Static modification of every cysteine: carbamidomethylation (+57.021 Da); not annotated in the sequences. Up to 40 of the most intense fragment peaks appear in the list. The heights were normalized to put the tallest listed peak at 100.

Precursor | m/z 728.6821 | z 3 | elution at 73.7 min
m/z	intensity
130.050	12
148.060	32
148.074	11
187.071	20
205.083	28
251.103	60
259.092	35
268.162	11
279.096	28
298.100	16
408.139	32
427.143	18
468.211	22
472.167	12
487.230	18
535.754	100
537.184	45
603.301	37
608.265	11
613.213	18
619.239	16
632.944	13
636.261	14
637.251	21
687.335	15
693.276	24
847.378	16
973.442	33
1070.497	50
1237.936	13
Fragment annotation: [(603.301, "y5"), (973.442, "y9"), (487.230, "y9(2+)"), (1070.497, "y10"), (535.754, "y10(2+)"), (637.251, "b6"), (847.378, "b8"), (472.167, "b5-H2O"), (619.239, "b6-H2O"), (468.211, "int(PPGTD)")]
Candidate: ESGTDFPIPAVPPGTDPETEK
Probability: 90%
Modified residues: none; Formula: C96H146N22O36; Precursor error: -1.2 ppm; Explained intensity: 41%; Cleavages seen: 5 of 20; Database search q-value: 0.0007; Observed mass: 2183.024 Da; Order not fixed by the main ion series: E1-F6, P7-I8, P9-V11, P13-D16, P17-K21

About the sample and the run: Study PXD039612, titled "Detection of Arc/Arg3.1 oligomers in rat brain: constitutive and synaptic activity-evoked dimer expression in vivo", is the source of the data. Organism(s): Rattus norvegicus. The peptides result from digestion with trypsin. The fragmentation method was HCD, and the measurements were made on Orbitrap Exploris 480.